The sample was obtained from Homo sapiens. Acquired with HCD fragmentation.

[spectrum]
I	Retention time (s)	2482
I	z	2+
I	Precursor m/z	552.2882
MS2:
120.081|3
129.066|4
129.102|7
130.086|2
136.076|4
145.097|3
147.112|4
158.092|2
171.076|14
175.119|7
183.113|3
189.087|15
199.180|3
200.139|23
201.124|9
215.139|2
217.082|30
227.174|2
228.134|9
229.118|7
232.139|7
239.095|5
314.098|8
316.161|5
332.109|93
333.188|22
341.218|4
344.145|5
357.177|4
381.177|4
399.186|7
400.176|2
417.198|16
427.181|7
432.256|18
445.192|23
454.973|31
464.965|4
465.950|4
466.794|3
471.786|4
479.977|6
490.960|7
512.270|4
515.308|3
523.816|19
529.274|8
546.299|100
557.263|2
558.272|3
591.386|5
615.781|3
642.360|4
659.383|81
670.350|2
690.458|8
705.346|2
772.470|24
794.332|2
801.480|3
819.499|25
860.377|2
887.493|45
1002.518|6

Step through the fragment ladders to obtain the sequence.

From precursor m/z 552.2882 and charge 2+, the neutral mass comes to 1102.562 Da.

From the C-terminus, the y series, with water plus one proton (19.018) as its origin:
y1 175.119: +156.101 = R
y2 232.139: +57.020 = G
y3 333.188: +101.049 = T
y4 432.256: +99.068 = V
y5 546.299: +114.043 = N
y6 659.383: +113.084 = L/I
y7 772.470: +113.087 = L/I
y8 887.493: +115.023 = D
y9 1002.518: +115.025 = D
From: last y ion; to: whole peptide (MH+); difference: 101.05 = T

b series, N-terminal end first, starting from the mass of a proton (1.007):
b2 217.082: +216.075 = perhaps D + T, or E + S (order unknown)
b3 332.109: +115.027 = D
b4 445.192: +113.083 = L/I
b5 558.272: +113.080 = L/I

Matched to TDDLINVTGR, 1102.562 Da calc. The mass differences alone cannot distinguish L from I.

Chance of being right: 0.99
What each peak is:
175.119	y1
232.139	y2
333.188	y3
432.256	y4
546.299	y5
659.383	y6
772.470	y7
887.493	y8
1002.518	y9
217.082	b2
332.109	b3
445.192	b4
558.272	b5
158.092	y1-NH3
316.161	y3-NH3
529.274	y5-NH3
642.360	y6-NH3
314.098	b3-H2O
427.181	b4-H2O
189.087	a2
417.198	a4
183.113	internal VT-H2O
199.180	internal LI-CO
200.139	internal IN-CO
201.124	internal VT
227.174	internal LI
228.134	internal IN
229.118	internal DL
341.218	internal LIN
344.145	internal DDL